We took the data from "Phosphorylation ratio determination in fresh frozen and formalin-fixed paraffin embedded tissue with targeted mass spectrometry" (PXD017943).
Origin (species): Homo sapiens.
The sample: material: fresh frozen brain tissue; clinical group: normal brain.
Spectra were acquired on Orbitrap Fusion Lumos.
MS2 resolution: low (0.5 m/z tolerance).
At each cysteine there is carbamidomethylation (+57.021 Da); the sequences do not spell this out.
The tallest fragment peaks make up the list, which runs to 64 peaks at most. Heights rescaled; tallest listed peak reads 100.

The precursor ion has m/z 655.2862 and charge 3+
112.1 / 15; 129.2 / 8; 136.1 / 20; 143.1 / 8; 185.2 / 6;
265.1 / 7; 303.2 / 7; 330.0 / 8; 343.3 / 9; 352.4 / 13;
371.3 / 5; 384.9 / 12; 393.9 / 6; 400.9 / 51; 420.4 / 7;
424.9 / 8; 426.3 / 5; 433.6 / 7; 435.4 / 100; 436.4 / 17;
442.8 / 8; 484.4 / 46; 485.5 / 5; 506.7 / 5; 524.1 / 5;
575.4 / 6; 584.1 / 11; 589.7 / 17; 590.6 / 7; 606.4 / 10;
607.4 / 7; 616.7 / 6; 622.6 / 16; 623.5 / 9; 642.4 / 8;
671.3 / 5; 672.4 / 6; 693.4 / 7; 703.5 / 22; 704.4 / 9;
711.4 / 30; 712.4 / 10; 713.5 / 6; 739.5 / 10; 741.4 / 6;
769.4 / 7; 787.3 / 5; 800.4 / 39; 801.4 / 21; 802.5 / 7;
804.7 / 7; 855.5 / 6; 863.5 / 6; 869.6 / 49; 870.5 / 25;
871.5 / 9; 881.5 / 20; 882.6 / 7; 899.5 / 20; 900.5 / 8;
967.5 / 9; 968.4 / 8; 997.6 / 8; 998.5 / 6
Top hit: TSSKESS[+79.9663]PIPS[+79.9663]PTSDRK
Chance of being right: 0.70
Close rivals: TSSKES[+79.9663]SPIPS[+79.9663]PTSDRK (0.10)
Too few site-determining ions to place the modification firmly.
Identified fragments for the first candidate: 303.2 = y2, 606.4 = y5, 703.5 = y6, 352.4 = y6(2+), 967.5 = y8, 484.4 = y8(2+), 589.7 = y10(2+), 787.3 = b7, 442.8 = b8(2+), 997.6 = b9, 129.2 = y1-18, 869.6 = y8-98, 435.4 = y8-98(2+), 769.4 = b7-18, 393.9 = b8-98(2+), 899.5 = b9-98, 704.4 = y6 isotope, 900.5 = b9-98 isotope, 998.5 = b9 isotope